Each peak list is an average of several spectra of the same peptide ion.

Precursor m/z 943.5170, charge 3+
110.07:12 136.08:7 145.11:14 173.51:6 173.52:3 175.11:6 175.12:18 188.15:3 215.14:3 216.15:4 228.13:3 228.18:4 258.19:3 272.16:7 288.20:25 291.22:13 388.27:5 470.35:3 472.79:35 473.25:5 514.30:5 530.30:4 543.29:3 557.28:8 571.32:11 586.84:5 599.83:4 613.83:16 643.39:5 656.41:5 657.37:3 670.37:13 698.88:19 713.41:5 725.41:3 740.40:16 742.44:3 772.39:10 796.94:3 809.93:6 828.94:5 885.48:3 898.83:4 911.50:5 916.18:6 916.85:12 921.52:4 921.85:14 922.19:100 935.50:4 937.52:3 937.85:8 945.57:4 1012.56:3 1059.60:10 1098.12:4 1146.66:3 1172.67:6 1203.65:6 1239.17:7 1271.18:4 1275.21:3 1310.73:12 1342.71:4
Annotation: tag ion (145.11) | y(1) (175.12) | a(1) (188.15) | b(1) (216.15) | y(2) (288.20) | y(7)^2 (472.79) | b(3) (473.25) | y(4) (514.30) | y(8)^2 (530.30) | b(8)^2 (557.28) | y(5) (571.32) | y(9)^2 (586.84) | b(9)^2 (613.83) | y(10)^2 (643.39) | b(10)^2 (670.37) | b(11)^2 (698.88) | b(5)-NH3 (725.41) | b(12)^2 (772.39) | b(13)^2 (828.94) | b(14)^2 (885.48) | parent-CH4SO^3 (922.19) | parent-H2O^3 (937.52) | parent-NH3^3 (937.85) | y(8) (1059.60) | y(9) (1172.67) | b(20)^2 (1271.18)
Likeliest peptide: [+144.1021]-AQELRPNC[+57.0215]LLGM[+15.9949]LLDTK[+144.1021]GPEIR
Confidence: 99%
Modified residues: an iTRAQ 4-plex tag on the N-terminus, carbamidomethylation on C8, oxidation on M12 and an iTRAQ 4-plex tag on K17 | Theoretical neutral mass: 2827.5292 Da | Intensity explained: 61% | Bond coverage: 14 of 21 | Residues whose order the peaks leave open: Q2-E3, L4-C8, T16-K17, P19-E20

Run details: This one is from Plasmodium falciparum. MS/MS fragmentation: HCD.